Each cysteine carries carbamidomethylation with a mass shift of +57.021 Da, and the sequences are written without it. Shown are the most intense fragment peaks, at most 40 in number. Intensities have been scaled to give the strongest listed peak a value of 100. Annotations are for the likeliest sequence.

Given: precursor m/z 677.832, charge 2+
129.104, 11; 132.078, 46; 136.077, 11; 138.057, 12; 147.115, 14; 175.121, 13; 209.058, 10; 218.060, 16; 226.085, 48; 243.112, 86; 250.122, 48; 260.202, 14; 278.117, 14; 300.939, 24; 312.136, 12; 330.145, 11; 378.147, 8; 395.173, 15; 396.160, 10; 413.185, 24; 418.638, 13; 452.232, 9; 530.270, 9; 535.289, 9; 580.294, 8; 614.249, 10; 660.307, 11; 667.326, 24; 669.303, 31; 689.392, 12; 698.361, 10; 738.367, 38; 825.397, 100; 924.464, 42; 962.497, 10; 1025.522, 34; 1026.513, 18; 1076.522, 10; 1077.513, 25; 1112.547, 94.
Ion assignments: 136.077 Imm-Y | 175.121 y1 | 226.085 b2-NH3 | 243.112 b2 | 250.122 int. YN-CO | 278.117 int. YN | 312.136 b3-H2O | 330.145 b3 | 413.185 b4-H2O | 452.232 y3 | 530.270 b5 | 580.294 y4 | 667.326 y5 | 738.367 y6 | 825.397 y7 | 924.464 y8 | 1025.522 y9 | 1112.547 y10
What it could be:
  NQSTVSASQYNR: very strong, 99%
Backbone bonds with an ion: 9 of 11
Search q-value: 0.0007
Source protein: HI_0552 family protein (RAK27_01610, A0AAW9JXC3)
Location: 116-127
Protein's organism: Carnobacterium maltaromaticum
Residues whose order the peaks leave open: N1-Q2, Y10-N11

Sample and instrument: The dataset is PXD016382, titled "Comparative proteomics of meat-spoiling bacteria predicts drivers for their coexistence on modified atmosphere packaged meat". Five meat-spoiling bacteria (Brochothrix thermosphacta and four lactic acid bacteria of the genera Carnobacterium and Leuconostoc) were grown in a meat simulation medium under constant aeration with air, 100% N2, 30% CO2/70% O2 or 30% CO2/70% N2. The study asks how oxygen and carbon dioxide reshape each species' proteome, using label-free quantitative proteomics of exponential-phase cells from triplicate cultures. Experimental condition: material: bacterial cells; medium: meat simulation medium; time: exponential growth phase. Digestion was done with trypsin. The instrument was Q Exactive HF-X, and the fragmentation method was HCD.